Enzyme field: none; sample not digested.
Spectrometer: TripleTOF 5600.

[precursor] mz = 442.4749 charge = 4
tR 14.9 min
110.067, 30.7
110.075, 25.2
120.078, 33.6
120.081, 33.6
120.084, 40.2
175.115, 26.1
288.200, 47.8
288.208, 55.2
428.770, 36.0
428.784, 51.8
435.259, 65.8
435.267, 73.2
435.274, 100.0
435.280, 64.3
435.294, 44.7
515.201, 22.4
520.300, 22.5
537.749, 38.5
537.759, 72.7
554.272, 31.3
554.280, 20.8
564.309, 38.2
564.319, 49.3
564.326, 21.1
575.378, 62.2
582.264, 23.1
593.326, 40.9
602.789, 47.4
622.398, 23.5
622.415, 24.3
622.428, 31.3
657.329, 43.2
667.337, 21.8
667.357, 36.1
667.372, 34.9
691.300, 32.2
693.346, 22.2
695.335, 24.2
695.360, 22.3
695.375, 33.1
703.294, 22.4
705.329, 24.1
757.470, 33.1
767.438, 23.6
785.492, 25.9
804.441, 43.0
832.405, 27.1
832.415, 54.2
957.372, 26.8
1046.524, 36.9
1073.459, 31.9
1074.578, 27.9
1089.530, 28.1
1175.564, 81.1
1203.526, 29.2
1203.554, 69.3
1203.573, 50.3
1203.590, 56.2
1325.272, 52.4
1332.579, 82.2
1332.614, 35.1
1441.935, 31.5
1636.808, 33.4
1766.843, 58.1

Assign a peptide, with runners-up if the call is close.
{"LDRYFHNQEEFLR": 0.99}

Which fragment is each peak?
- 120.081: immonium F
- 288.200: y2
- 435.274: y3
- 537.759: b8^2+
- 564.319: y4
- 667.357: a5
- 693.346: y5
- 695.360: b5
- 832.415: b6
- 1175.564: a9
- 1203.554: b9
- 1332.614: b10